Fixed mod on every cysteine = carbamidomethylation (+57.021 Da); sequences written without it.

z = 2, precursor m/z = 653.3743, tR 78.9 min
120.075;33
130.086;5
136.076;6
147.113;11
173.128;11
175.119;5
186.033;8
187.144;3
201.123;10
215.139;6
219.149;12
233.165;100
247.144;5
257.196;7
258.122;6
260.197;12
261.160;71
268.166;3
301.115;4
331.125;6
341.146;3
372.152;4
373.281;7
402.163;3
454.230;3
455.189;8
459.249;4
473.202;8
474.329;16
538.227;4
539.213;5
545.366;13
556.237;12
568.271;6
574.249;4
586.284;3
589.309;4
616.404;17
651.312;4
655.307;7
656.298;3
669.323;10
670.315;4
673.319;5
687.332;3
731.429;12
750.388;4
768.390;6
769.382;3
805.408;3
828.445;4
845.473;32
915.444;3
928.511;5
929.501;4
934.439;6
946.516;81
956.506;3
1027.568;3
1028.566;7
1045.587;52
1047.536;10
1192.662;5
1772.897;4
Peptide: LFVTNDAATIIK, probability 0.99
Modified residues: none; Theoretical neutral mass: 1304.7340 Da; Backbone bonds with an ion: 11 of 11
Assigned peaks: y1-NH3 (130.09), y1 (147.11), internal VT-CO (173.13), internal TI-CO (187.14), internal VT (201.12), internal TI (215.14), internal FV-CO (219.15), a2 (233.17), internal FV (247.14), y2 (260.20), b2 (261.16), internal NDA (301.12), internal TND (331.13), internal NDAA (372.15), y3 (373.28), internal TNDA (402.16), y4 (474.33), y5 (545.37), y6 (616.40), b6-NH3 (673.32), y7 (731.43), y8-NH3 (828.45), y8 (845.47), y9-H2O (928.51), y9-NH3 (929.50), y9 (946.52), y10-NH3 (1028.57), y10 (1045.59), y11 (1192.66)

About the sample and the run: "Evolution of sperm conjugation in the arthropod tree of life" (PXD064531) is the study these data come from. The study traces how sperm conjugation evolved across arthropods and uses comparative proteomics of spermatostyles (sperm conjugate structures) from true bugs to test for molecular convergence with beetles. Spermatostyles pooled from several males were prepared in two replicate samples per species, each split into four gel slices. The protease used was trypsin. The experiment used Orbitrap Fusion Lumos as its mass spectrometer.